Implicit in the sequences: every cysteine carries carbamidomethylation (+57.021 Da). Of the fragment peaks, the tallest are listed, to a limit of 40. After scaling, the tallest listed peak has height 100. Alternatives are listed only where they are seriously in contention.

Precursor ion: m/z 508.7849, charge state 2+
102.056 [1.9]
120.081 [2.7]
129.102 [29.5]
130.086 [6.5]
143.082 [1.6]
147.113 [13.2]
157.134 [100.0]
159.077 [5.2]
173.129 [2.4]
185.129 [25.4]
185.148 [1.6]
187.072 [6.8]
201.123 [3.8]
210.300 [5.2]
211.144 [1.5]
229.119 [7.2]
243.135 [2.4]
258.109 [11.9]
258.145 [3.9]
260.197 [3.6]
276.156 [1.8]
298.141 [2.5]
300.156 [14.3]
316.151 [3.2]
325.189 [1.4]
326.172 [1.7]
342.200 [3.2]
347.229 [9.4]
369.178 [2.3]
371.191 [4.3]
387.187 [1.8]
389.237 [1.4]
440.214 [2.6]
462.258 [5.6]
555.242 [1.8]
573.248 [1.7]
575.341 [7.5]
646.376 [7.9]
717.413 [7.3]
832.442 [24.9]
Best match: ALN(+0.98)AALDSIK - near certain
Modified residues: deamidation on N3; Chemical formula: C44H77N11O16; Mass error: +0.3 ppm; Explained intensity: 89%; Bond coverage: 8 of 9; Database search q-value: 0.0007; From protein: DNA-binding protein HU family (hupB3, Q0K1U9); Position in protein: 24-33; Taxon: Cupriavidus necator
Annotated peaks:
102.056 [1.9] [unknown]
120.081 [2.7] [unknown]
129.102 [29.5] [y1-H2O]
130.086 [6.5] [y1-NH3]
143.082 [1.6] [int(AA)]
147.113 [13.2] [y1]
157.134 [100.0] [a2]
159.077 [5.2] [int(N(+0.98)A-CO)]
173.129 [2.4] [int(SI-CO)]
185.129 [25.4] [b2]
185.148 [1.6] [unknown]
187.072 [6.8] [int(N(+0.98)A)]
201.123 [3.8] [int(SI)]
210.300 [5.2] [unknown]
211.144 [1.5] [unknown]
229.119 [7.2] [int(LN(+0.98))]
243.135 [2.4] [unknown]
258.109 [11.9] [int(N(+0.98)AA)]
258.145 [3.9] [unknown]
260.197 [3.6] [y2]
276.156 [1.8] [unknown]
298.141 [2.5] [int(LDS-H2O)]
300.156 [14.3] [b3]
316.151 [3.2] [int(LDS)]
325.189 [1.4] [unknown]
326.172 [1.7] [unknown]
342.200 [3.2] [unknown]
347.229 [9.4] [y3]
369.178 [2.3] [unknown]
371.191 [4.3] [b4]
387.187 [1.8] [int(ALDS)]
389.237 [1.4] [unknown]
440.214 [2.6] [unknown]
462.258 [5.6] [y4]
555.242 [1.8] [unknown]
573.248 [1.7] [unknown]
575.341 [7.5] [y5]
646.376 [7.9] [y6]
717.413 [7.3] [y7]
832.442 [24.9] [y8]

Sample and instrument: The sample originates from Cupriavidus necator H16. Sample conditions: strain: Re2058/pCB113 (derived from H16); material: promoter pull-down eluate from crude protein extract; medium: mineral salts medium with canola oil and urea; treatment: promoter DNA pull-down. Digestion enzyme: trypsin. For these measurements the instrument was Q Exactive HF. Fragment peaks have been charge-reduced to 1+ wherever their charge could be determined.